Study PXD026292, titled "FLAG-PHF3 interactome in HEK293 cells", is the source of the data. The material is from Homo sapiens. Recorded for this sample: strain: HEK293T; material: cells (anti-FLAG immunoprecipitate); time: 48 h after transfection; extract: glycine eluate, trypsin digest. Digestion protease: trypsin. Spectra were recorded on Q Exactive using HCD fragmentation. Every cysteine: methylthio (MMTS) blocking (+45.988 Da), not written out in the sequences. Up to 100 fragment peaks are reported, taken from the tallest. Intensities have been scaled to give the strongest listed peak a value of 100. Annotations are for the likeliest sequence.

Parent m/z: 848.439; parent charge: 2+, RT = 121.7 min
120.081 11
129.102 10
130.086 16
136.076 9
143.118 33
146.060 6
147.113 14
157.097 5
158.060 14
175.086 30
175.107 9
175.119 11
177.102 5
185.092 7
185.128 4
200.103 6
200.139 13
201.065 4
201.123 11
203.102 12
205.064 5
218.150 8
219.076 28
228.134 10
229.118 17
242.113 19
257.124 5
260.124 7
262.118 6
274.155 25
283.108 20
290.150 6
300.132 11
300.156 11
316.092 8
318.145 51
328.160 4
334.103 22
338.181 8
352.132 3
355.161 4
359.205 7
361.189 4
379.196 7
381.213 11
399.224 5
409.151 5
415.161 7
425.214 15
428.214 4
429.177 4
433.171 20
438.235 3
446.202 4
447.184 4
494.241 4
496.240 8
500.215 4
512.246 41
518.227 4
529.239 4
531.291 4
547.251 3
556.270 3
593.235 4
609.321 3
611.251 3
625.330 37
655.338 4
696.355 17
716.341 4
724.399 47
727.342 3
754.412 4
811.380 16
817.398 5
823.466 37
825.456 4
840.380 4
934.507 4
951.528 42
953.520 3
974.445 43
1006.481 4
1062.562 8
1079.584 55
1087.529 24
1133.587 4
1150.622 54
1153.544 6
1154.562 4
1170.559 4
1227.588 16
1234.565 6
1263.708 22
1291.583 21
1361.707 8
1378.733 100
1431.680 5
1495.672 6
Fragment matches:
immonium Y	136.076
y1	175.119
int(LA)	185.128
int(AQ)	200.103
int(QV-CO)	200.139
int(LS)	201.123
int(QV)	228.134
int(DL)	229.118
int(QQ)	257.124
a2	290.150
b2-H2O	300.132
int(DLA)	300.156
b2	318.145
int(AQQ)	328.160
int(W[Dioxidation]D)	334.103
y2	338.181
b3-H2O	415.161
y3	425.214
int(DLAQ)	428.214
b3	433.171
int(W[Dioxidation]DL)	447.184
y4-H2O	494.241
y4	512.246
int(W[Dioxidation]DLA)	518.227
y9-H2O++	531.291
y5	625.330
y6	724.399
b6-H2O	727.342
y7	823.466
y8-NH3	934.507
y8	951.528
y9-NH3	1062.562
y9	1079.584
y10-NH3	1133.587
y10	1150.622
y11	1263.708
y12-NH3	1361.707
y12	1378.733
Proposed sequence: VW[Dioxidation]DLAQQVVLSSYR (0.90)
Modified residues: dioxidation on W2 | Chemical formula: C76H118N20O24 | Calculated monoisotopic mass: 1694.8628 Da | Protein match: Methylosome protein WDR77 (WDR77, Q9BQA1) | Protein positions: 151-164 | Neutral mass: 1694.863 Da